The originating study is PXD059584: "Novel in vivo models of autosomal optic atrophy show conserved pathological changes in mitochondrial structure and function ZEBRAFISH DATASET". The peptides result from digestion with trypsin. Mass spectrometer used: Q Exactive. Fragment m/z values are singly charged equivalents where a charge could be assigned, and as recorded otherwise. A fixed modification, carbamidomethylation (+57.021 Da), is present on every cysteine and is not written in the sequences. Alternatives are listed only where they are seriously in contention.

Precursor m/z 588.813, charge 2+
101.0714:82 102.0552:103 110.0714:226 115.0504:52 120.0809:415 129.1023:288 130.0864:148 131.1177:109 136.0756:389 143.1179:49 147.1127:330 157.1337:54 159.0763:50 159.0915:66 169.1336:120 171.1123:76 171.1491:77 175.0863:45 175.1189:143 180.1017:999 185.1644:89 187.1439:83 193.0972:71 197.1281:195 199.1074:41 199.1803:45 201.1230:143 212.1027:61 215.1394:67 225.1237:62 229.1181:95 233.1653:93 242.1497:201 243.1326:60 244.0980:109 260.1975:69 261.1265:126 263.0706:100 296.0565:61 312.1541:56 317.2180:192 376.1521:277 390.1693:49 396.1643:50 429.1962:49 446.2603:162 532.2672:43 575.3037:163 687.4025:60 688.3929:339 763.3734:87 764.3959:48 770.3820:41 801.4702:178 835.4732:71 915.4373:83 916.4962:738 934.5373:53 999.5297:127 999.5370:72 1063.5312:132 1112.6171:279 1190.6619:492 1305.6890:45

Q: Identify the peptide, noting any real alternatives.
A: LM[Oxidation]DLLEEGLK
Reliability: high

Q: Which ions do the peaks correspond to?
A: 147.1127 [y1], 260.1975 [y2], 317.2180 [y3], 446.2603 [y4], 575.3037 [y5], 688.3929 [y6], 801.4702 [y7], 916.4962 [y8], 1063.5312 [y9], 532.2672 [y9^2], 261.1265 [b2], 376.1521 [b3], 129.1023 [y1-18], 130.0864 [y1-17], 999.5370 [y9-64], 197.1281 [b2-64], 312.1541 [b3-64], 429.1962 [internal LEEG], 102.0552 [immonium E]

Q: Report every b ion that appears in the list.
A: b2 and b3.

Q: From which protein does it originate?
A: Arginine--tRNA ligase, cytoplasmic (rars1, Q7ZVF4), residues 463 to 472.